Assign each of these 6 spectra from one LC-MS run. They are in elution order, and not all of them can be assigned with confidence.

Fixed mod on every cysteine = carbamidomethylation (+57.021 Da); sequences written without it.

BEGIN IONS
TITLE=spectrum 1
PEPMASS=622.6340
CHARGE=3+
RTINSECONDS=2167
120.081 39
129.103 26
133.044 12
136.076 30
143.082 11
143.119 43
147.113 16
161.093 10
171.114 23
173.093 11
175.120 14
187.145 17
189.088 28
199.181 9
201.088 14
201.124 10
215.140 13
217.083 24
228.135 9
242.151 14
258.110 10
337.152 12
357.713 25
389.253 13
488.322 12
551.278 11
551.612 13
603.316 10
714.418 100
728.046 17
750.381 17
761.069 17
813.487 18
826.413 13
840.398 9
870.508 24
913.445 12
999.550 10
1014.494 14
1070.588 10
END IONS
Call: SETFSTAADNQPEVTIR - probable, 90%
Identified fragments:
mz,ion
120.081,immonium F
175.120,y1
189.088,a2
217.083,b2
258.110,internal AAD
357.713,y6^2+
389.253,y3
488.322,y4
714.418,y6

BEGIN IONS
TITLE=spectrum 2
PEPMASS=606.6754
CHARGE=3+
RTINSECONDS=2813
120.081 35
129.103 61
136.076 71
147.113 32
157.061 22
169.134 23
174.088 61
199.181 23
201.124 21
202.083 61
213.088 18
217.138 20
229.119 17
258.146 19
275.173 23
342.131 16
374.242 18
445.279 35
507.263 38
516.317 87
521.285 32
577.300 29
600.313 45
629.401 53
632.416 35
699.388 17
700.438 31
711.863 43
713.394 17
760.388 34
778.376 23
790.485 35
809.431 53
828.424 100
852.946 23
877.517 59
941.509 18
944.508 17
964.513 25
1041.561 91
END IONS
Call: NRLSEIDLSGTPFLKK - probable, 90%
Identified fragments:
mz,ion
120.081,immonium F
129.103,y1-18
147.113,y1
258.146,internal LSG
600.313,b5
632.416,y5
713.394,b6
790.485,y7
828.424,b7
877.517,y8
941.509,b8

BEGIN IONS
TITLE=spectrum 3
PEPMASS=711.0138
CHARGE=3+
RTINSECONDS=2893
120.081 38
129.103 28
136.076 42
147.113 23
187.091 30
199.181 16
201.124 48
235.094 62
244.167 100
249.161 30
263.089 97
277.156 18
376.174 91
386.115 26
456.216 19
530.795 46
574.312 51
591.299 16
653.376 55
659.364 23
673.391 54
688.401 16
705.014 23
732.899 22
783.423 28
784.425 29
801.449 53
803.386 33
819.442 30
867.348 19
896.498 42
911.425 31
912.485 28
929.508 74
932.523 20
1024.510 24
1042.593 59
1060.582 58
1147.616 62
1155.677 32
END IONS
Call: QNCYTFAVSPDANKFQIK - probable, 90%
Identified fragments:
mz,ion
120.081,immonium F
129.103,y1-18
136.076,immonium Y
147.113,y1
386.115,b3-17
530.795,y9^2+
574.312,y10^2+
659.364,y12^2+
705.014,p-18^3+
732.899,y13^2+
783.423,y14^2+
867.348,b7-18
1060.582,y9
1147.616,y10

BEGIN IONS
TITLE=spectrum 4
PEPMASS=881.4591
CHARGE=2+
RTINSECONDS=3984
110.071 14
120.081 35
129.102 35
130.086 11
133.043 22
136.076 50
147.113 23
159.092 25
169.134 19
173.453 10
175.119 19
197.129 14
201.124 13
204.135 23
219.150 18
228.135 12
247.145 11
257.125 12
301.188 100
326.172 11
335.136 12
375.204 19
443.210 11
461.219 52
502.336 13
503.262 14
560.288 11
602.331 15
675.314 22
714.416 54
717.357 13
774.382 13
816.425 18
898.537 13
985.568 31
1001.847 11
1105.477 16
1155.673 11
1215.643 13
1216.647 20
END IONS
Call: NGYGTNGLSAIPDTLLR - probable, 90%
Identified fragments:
mz,ion
136.076,immonium Y
175.119,y1
326.172,internal IPD
335.136,b3
502.336,y4
714.416,y6
898.537,y8
985.568,y9
1155.673,y11
Likely also present: FVQQVDVLDCLGCGNCVDVCPGK [z=3] - y1 147.113, y2 204.135, b2 247.145, y3 301.188, b3 375.204, y4 461.219, b4 503.262, y5 560.288, b5 602.331, y6 675.314, b6 717.357, y7 774.382, b7 816.425, y10 1105.477

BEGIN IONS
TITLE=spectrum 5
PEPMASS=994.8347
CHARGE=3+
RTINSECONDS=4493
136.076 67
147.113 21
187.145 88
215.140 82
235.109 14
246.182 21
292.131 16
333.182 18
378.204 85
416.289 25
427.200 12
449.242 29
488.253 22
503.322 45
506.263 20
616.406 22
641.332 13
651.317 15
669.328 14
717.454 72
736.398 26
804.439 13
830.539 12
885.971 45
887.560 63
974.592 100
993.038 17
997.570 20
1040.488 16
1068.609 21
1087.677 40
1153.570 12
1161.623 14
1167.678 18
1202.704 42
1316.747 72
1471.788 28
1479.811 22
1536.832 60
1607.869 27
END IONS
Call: SASHIALECALETQPNVCLISEEVLAK - uncertain, 60%; or other - uncertain, 40%
Identified fragments:
mz,ion
147.113,y1
736.398,y13^2+
1040.488,b10
1153.570,b11
1161.623,y10
1471.788,y13

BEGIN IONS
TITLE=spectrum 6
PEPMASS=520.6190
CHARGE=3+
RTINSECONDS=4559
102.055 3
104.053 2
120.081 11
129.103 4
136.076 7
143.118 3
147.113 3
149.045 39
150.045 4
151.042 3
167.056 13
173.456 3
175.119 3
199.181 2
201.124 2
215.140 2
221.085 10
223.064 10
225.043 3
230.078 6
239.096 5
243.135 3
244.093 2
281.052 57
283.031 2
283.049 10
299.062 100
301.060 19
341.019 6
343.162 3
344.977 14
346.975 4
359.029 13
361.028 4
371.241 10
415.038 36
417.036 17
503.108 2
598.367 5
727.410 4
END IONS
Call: DNIIYTLENLPVR - probable, 90%
Identified fragments:
mz,ion
102.055,immonium E
136.076,immonium Y
175.119,y1
230.078,b2
343.162,b3
371.241,y3
598.367,y5
727.410,y6

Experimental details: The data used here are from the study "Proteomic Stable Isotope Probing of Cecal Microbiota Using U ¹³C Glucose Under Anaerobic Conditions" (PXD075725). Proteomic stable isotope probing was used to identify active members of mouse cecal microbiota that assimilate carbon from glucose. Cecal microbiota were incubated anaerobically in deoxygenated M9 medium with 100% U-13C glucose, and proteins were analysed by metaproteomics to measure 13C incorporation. Conditions of this sample: organism: mouse cecal microbiota; treatment: 100% U-13C glucose labelling; medium: deoxygenated M9 medium with 0.3 g/L sodium thioglycolate; setting: anaerobic incubation. Proteolytic enzyme: trypsin. Tandem mass spectra were obtained on Orbitrap Fusion Lumos by means of HCD fragmentation.